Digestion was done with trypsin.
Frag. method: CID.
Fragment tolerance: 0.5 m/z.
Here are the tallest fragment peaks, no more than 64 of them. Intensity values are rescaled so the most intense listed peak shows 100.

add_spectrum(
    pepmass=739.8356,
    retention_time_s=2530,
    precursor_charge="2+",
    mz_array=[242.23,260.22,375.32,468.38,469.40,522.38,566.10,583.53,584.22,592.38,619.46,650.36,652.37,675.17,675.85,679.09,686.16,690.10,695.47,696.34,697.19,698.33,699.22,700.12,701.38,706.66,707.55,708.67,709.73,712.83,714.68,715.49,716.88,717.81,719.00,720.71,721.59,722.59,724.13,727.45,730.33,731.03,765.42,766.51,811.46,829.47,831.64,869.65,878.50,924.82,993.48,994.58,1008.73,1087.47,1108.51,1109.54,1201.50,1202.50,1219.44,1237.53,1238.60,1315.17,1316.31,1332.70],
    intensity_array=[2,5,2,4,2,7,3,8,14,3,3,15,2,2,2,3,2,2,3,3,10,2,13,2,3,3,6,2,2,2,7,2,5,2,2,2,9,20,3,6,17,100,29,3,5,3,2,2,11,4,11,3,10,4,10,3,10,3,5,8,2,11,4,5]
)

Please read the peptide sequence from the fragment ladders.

At charge 2+, a precursor m/z of 739.8356 gives a neutral mass of 1477.657 Da.

y series, read from the C-terminus, beginning at water plus a proton (19.018):
y2 260.22: +241.20 = a gap that could be K/Q + L/I
y3 375.32: +115.10 = D
y4 522.38: +147.06 = a mass that would fit F, or M(+15.99)
y5 650.36: +127.98 = K/Q
y6 765.42: +115.06 = D
y7 878.50: +113.08 = L/I
y8 993.48: +114.98 = D
y9 1108.51: +115.03 = D
y10 1237.53: +129.02 = E
Step from the last y ion to MH+: 241.13 = a gap that could be K/Q + L/I

From the N-terminus, the b series, with one proton (1.007) as its origin:
b? 829.47: +828.46 = a gap of unknown composition
b? 1219.44: +389.97 = a gap of unknown composition
(MH+ - H2O) less the final b ion: 241.21 = a gap that could be K/Q + L/I

What the steps support is {241.13}EDDLD(K/Q){147.06}D{241.20}; they leave the rest open. Leu and Ile weigh the same, so both are written L.

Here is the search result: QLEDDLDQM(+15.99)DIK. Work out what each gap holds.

241.13: QL, 241.143 by calculation
147.06: M(+15.99), 147.035 by calculation
241.20: IK, 241.179 by calculation
Total: 1477.661 Da calculated, 1477.657 Da from the precursor.

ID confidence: very strong
Assignments: 260.22 [y2]; 375.32 [y3]; 468.38 [b4-18]; 522.38 [y4]; 584.22 [b5-17]; 619.46 [y10^2]; 650.36 [y5]; 731.03 [prec-18^2]; 765.42 [y6]; 766.51 [y6 iso1]; 811.46 [b7-18]; 829.47 [b7]; 878.50 [y7]; 993.48 [y8]; 994.58 [y8 iso1]; 1087.47 [b9-17]; 1108.51 [y9]; 1109.54 [y9 iso1]; 1201.50 [b10-18]; 1219.44 [b10]; 1237.53 [y10]; 1238.60 [y10 iso1]